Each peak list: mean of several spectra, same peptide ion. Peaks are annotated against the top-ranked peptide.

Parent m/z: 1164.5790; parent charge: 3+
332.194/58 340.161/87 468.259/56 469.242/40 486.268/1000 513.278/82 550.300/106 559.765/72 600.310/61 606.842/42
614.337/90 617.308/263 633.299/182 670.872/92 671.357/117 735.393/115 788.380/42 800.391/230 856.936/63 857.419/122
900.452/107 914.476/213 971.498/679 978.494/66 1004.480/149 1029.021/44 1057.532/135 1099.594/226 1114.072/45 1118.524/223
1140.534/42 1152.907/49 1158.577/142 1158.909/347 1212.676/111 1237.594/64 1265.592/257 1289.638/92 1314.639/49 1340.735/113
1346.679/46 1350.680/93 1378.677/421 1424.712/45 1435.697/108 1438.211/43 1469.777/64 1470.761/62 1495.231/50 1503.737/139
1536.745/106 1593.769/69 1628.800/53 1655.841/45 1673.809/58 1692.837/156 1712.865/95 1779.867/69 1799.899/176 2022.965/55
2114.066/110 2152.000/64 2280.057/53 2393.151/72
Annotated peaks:
- y3 +GQK, 332.19
- y5 +PG, 486.27
- y6 +M, 617.31
- y9 +PSI, 914.48
- y10 +G, 971.50
- y11 +K, 1099.59
- y11(2+), 550.30
- y12 +L, 1212.68
- y12(2+), 606.84
- y14 +GA, 1340.74
- y14(2+), 670.87
- y15 +E, 1469.78
- y15(2+), 735.39
- y17 +GE, 1655.84
- y18 +G, 1712.87
- y18(2+), 856.94
- y19 +S, 1799.90
- y19(2+), 900.45
- y21(2+) +GV, 978.49
- y22(2+) +T, 1029.02
- y23 +G, 2114.07
- y23(2+), 1057.53
- y24(2+) +I, 1114.07
- y28(2+), 1346.68
- b4, 513.28
- b5 +S, 600.31
- b7 +AE, 800.39
- b8 +G, 857.42
- b9 +F, 1004.48
- b10 +N, 1118.52
- b10(2+), 559.77
- b11 +F, 1265.59
- b11(2+), 633.30
- b12 +I, 1378.68
- b13 +G, 1435.70
- b14 +T, 1536.75
- b15 +G, 1593.77
- b16 +V, 1692.84
- b17 +S, 1779.87
- b20 +GGE, 2022.97
- b21 +E, 2152.00
- b23 +GA, 2280.06
- b23(2+), 1140.53
- b24 +L, 2393.15
- b26(2+) +KG, 1289.64
- b29(2+) +PSI, 1438.21
- b30(2+) +M, 1503.74
- y5-17, 469.24
- b15-18(2+), 788.38
- b30-17(2+), 1495.23
- a11, 1237.59
- a12, 1350.68
- prec-18(3+), 1158.58
- prec-17(3+), 1158.91
- internal PGGQ, 340.16
- y15 isotope, 1470.76
Candidate: NRELSAEGFNFIGTGVSGGEEGALKGPSIMPGGQK
How sure: 99%
Formula: C150H239N43O51S
Calculated monoisotopic mass: 3490.7151 Da
Matched intensity: 94%
Source protein: 6-phosphogluconate dehydrogenase, decarboxylating (gnd, P00350)
Protein positions: 112-146

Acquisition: The sample analysed here came from Escherichia coli. Fragmentation = HCD.